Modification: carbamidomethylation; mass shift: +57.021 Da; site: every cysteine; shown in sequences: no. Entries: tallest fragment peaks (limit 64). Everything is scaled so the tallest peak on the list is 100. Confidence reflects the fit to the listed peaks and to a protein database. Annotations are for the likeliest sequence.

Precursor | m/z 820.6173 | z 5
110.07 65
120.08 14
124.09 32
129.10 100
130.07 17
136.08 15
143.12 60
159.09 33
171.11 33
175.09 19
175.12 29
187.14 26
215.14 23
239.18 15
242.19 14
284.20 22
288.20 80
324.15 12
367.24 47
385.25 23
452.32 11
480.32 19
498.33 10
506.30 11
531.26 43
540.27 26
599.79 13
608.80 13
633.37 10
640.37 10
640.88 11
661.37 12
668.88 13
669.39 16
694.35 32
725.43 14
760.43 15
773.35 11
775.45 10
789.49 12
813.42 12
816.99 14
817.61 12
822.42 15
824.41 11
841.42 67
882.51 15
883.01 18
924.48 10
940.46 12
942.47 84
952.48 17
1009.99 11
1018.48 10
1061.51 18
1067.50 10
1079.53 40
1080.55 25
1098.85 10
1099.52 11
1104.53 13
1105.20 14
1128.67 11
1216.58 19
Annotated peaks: immonium H 110.07, immonium F 120.08, immonium Y 136.08, a2 143.12, immonium W 159.09, b2 171.11, y1 175.12, internal-LT-28 187.14, internal-LT 215.14, internal-LK 242.19, b3 284.20, y2 288.20, internal-WH 324.15, b4-18 367.24, b4 385.25, b5-18 480.32, b5 498.33, internal-TLKY 506.30, y8-18^2+ 531.26, y8^2+ 540.27, y9-18^2+ 599.79, y9^2+ 608.80, b11^2+ 633.37, y5 694.35, b7 789.49, y12-18^2+ 813.42, b15-17^2+ 816.99, y12^2+ 822.42, y6 841.42, b16^2+ 882.51, b16^2+ isotope 883.01, y7 942.47, y14^2+ 952.48, y15^2+ 1009.99, y8-18 1061.51, y16^2+ 1067.50, y8 1079.53, b10 1128.67, y9 1216.58
Best hit: GILTLKYPIEHGIITNW[Oxidation]DDMEKIWHHTFYNELR
Confidence: 75%
Runners-up: GILTLKYPIEHGIITNWDDM[Oxidation]EKIWHHTFYNELR (20%)
Observed mass: 4098.050 Da

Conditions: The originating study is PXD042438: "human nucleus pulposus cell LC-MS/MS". Sample organism: Homo sapiens. Experimental condition: material: nucleus pulposus cells; extract: co-immunoprecipitate, SDS-PAGE in-gel digest. Enzyme: trypsin. Setup: Q Exactive, HCD.